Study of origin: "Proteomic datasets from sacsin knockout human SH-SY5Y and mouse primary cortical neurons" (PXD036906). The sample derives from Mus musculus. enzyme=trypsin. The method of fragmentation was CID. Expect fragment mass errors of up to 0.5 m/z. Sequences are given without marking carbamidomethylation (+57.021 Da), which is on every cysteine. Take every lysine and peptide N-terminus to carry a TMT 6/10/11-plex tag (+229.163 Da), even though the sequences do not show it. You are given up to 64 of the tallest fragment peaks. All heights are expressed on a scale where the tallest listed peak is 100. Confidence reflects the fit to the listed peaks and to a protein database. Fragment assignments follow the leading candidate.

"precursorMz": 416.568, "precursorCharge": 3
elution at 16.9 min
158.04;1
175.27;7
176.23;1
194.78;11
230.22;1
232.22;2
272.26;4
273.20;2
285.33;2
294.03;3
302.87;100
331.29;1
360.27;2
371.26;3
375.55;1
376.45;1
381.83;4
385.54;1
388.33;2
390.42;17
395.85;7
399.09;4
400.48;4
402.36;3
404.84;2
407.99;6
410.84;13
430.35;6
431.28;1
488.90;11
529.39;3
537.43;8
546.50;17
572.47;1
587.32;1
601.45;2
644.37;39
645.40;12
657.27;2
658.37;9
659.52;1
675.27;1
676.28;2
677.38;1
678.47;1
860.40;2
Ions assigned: y1 at 175.27, y3 at 388.33, y3^2 at 194.78, y5^2 at 302.87, b2 at 430.35, b3 at 529.39, b4 at 644.37, b6 at 860.40, b8^2 at 537.43, y3-17 at 371.26, a2 at 402.36, p-18^3 at 410.84, b2 13C at 431.28, b4 13C at 645.40
Possible sequences:
1) TVVDSEGRR (prob. 0.99)
Modified residues: only the fixed ones
Elemental formula: C48[13C]4H91N16[15N]O18
Share of listed intensity explained: 64%
Backbone bonds with an ion: 5 of 8
Source protein: HCLS1-associated protein X-1 (Hax1, O35387)
Protein positions: 229-237
Residues whose order the peaks leave open: T1-V2, S5-E6, G7-R8